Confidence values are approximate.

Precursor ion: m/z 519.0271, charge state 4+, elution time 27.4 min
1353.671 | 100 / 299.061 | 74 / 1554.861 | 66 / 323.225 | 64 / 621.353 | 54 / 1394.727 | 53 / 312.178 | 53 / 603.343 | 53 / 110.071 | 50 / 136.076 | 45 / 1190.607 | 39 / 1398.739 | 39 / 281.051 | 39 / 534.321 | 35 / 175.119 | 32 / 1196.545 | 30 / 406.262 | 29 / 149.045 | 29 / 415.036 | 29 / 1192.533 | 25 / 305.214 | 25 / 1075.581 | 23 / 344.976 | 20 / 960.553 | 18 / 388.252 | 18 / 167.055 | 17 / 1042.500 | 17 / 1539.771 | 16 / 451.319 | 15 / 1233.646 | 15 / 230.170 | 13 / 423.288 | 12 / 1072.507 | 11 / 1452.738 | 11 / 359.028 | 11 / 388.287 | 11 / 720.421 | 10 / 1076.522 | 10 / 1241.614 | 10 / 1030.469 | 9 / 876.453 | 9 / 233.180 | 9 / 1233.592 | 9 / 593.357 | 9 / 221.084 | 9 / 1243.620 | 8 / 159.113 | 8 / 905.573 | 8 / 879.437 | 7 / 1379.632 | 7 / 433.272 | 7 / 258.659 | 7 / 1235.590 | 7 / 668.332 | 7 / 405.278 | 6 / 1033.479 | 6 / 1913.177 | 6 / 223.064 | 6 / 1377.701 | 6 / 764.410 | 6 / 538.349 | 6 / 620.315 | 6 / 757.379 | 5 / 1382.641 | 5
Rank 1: [+304.2071]-TQSVYDDTK[+304.2071]N[+0.9840]HR
Posterior probability: 0.98
Also possible: none
Molecular formula: C76[13C]14H143N21[15N]4O30
Intensity explained: 44%
Cleavages seen: 9 of 11
Observed mass: 2072.079 Da
Order not fixed by the main ion series: T8-N10
Marked peaks: {"175.119": "y1 +R", "312.178": "y2 +H", "960.553": "y5 +TK[+304.2071]N[+0.9840]", "1075.581": "y6 +D", "1190.607": "y7 +D", "1353.671": "y8 +Y", "1452.738": "y9 +V", "1539.771": "y10 +S", "406.262": "b1 +[+304.2071]-T", "534.321": "b2 +Q", "621.353": "b3 +S", "720.421": "b4 +V", "668.332": "y8-H2O(2+)", "603.343": "b3-H2O", "593.357": "a3", "764.410": "internal DDTK[+304.2071]", "110.071": "Imm-H", "136.076": "Imm-Y", "305.214": "intact tag"}

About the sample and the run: The analysed material came from Rattus norvegicus. Sample conditions: material: hippocampus; time: aged (70 weeks old at start); tmt mix: ethanol gavage and water gavage rats; fraction: 23. The proteins underwent trypsin digestion. Acquired on Q Exactive HF.